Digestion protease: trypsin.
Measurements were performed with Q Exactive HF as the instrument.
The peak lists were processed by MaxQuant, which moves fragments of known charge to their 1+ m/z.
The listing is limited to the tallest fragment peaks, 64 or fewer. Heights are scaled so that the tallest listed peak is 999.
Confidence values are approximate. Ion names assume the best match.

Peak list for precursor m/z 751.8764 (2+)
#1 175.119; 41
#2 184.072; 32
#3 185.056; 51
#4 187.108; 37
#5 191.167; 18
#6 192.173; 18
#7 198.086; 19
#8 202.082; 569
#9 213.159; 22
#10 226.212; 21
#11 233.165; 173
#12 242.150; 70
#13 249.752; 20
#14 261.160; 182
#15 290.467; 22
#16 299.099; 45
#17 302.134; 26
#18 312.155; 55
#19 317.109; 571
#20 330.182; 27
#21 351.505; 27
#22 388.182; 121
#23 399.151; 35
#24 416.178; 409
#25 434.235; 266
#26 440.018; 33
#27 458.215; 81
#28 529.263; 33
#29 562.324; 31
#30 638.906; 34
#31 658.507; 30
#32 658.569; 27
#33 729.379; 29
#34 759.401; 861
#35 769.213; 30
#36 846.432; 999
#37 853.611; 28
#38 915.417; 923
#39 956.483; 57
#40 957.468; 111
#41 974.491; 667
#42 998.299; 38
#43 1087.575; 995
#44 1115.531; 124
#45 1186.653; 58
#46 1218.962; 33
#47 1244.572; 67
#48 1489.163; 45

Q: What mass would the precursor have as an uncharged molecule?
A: The expression (m/z − 1.00728) × 2 evaluates to 1501.738 Da.

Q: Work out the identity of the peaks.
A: {"y1": 175.119, "b2-18": 184.072, "b2-17": 185.056, "b2": 202.082, "int. VL": 213.159, "int. LQ": 242.150, "b3-18": 299.099, "int. SDV": 302.134, "b3": 317.109, "y3-17": 330.182, "a4": 388.182, "b4-17": 399.151, "b4": 416.178, "y4": 434.235, "b5": 529.263, "y7": 759.401, "y8": 846.432, "y9-18": 956.483, "y9-17": 957.468, "y9": 974.491, "y10": 1087.575, "y11": 1186.653}

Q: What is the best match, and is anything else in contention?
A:
#1 NSDVLQSPLDSTAR 0.99

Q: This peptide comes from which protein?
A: Procollagen galactosyltransferase 1 (Colgalt1, Q8K297), residues 601 to 614.